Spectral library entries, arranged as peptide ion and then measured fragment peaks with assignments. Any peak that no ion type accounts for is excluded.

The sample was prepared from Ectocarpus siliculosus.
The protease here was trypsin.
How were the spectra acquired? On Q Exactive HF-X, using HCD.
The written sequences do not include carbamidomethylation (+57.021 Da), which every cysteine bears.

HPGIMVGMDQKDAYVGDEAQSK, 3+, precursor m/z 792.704
234.145 (25) y2
235.119 (100) b2
268.164 (15) int(PGI)
362.203 (14) y3
433.238 (15) y4
498.275 (14) int(PGIMV)
562.285 (30) y5
635.330 (12) b6
646.297 (17) b12-18(2+)
655.810 (12) y12(2+)
681.814 (14) b13-18(2+)
692.345 (11) b7
719.830 (11) y13(2+)
734.330 (71) y7
747.014 (12) y21(3+)
763.350 (11) b14-18(2+)
786.697 (24) p-18(3+)
787.040 (48) p-17(3+)
823.393 (12) b8
833.401 (51) y8
871.388 (12) y16(2+)
920.405 (28) b9-18
938.423 (16) b9
986.440 (16) y18(2+)
996.460 (35) y9
1048.456 (16) b10-18
1066.479 (13) b10
1067.505 (39) y10
1071.484 (25) y20(2+)
1120.020 (28) y21(2+)
1182.511 (42) y11
1310.613 (14) y12
Confidence: 0.99

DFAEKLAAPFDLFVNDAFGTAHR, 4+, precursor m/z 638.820
175.119 (34) y1
201.123 (24) int(DL-28)
214.118 (13) int(VN)
229.118 (19) int(DL)
230.076 (20) int(ND)
235.107 (84) a2
261.159 (13) int(LF)
263.102 (36) b2
360.154 (60) int(PFD)
376.184 (18) int(FDL)
383.212 (11) y3
384.260 (16) int(KLAA)
472.252 (12) b9(2+)
473.240 (11) int(PFDL)
484.263 (21) y4
494.734 (17) y9(2+)
541.285 (83) y5
544.264 (18) y10(2+)
617.805 (16) y11(2+)
686.348 (12) b6-18
688.353 (100) y6
704.358 (13) b6
759.386 (53) y7
775.391 (37) b7
846.429 (60) b8
851.418 (12) p(3+)
853.908 (12) y15(2+)
874.415 (33) y8
988.456 (79) y9
1087.507 (32) y10
1205.584 (12) b11
1234.590 (13) y11
Confidence: 0.99